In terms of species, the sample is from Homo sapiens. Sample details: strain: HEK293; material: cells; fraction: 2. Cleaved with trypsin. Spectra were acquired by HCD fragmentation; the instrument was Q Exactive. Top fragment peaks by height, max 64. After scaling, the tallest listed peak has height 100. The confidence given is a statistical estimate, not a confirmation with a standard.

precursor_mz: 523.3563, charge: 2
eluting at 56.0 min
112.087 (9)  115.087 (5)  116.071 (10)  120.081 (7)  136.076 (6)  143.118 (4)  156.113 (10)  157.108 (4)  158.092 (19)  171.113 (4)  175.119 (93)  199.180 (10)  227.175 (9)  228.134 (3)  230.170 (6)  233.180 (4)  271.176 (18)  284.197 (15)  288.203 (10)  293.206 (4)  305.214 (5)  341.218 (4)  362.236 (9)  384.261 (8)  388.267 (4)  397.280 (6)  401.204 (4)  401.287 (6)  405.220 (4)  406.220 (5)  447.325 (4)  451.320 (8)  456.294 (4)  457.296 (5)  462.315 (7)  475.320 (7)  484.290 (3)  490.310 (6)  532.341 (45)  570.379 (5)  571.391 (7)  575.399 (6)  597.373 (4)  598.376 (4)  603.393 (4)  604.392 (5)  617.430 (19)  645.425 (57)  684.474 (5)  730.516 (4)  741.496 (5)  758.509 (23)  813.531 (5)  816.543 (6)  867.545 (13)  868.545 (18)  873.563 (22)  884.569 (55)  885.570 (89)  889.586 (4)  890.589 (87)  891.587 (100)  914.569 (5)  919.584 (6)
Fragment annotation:
- y1+, 175.119
- y2+, 288.203
- y3+, 401.287
- y5+, 571.391
- y6+, 684.474
- b1+, 362.236
- b2+, 475.320
- b3+, 532.341
- b4+, 645.425
- b5+, 758.509
- y1-H2O+, 157.108
- y1-NH3+, 158.092
- y2-NH3+, 271.176
- y3-NH3+, 384.261
- a2+, 447.325
- a4+, 617.430
- a5+, 730.516
- internal-LGL, 284.197
- internal-LGLL, 397.280
- imm(R-NH3), 112.087
- whole tag, 305.214
Suggested sequence: (tmtpro)-GLGLLLR (prob. 0.85) or (tmtpro)-GLGLILR (prob. 0.05) or (tmtpro)-GLGLIIR (prob. 0.05)
Mass alone cannot separate the I and L versions.
PTMs: a TMTpro tag on the N-terminus | Chemical formula: C42[13C]7H89N11[15N]2O11 | Theoretical neutral mass: 1044.6980 Da | Precursor mass error: +0.0 ppm | Share of listed intensity explained: 39% | Residues whose order the peaks leave open: none